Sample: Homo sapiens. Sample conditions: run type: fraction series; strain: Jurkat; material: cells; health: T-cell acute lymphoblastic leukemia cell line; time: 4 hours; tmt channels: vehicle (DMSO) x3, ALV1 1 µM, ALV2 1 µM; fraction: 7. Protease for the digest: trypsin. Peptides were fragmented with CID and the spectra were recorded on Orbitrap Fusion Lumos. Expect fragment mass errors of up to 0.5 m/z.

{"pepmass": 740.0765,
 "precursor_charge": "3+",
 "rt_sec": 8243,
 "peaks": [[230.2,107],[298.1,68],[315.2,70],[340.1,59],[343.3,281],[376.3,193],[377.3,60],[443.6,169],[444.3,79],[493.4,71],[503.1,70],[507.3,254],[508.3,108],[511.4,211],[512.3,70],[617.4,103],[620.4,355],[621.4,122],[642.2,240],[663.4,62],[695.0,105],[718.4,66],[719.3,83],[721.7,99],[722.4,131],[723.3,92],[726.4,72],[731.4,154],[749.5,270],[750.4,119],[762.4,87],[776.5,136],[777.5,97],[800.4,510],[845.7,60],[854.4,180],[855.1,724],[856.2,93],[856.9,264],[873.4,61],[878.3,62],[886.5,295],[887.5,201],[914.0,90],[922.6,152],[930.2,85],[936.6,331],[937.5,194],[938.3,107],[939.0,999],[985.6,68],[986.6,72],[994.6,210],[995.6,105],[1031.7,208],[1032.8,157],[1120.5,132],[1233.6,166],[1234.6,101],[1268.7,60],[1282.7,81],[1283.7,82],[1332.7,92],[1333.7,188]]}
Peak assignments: y1 +K[+229.1629] at 376.3, y2 +M at 507.3, y3 +L at 620.4, y4 +E at 749.5, y5 +H at 886.5, y6 +V at 985.6, y9 +PAE at 1282.7, y9^2 at 642.2, y13^2 at 854.4, b1 +[+229.1629]-L at 343.3, b3 +PA at 511.4, b6 +PPA at 776.5, b7 +C[+57.0215] at 936.6, b10 +PAE at 1233.6, b10^2 at 617.4, b11 +V at 1332.7, b14^2 +HEL at 856.9, y4-H2O at 731.4, y13-H2O^2 at 845.7, b12-H2O^2 at 726.4, a1 at 315.2, y1 M+1 at 377.3, y2 M+1 at 508.3, b3 M+1 at 512.3, y3 M+1 at 621.4, y4 M+1 at 750.4, y5 M+1 at 887.5, b7 M+1 at 937.5, b10 M+1 at 1234.6
Hits:
* [+229.1629]-LPAPPAC[+57.0215]PAEVHELMK[+229.1629], 99%
Molecular formula: C94[13C]8H166N22[15N]2O26S2
Share of listed intensity explained: 47%
Protein match: Tyrosine-protein kinase JAK3 (JAK3, P52333)
Taxon: Homo sapiens
Measured neutral mass: 2217.208 Da
Order not shown by the fragments: P2-A3, P4-A6, P8-E10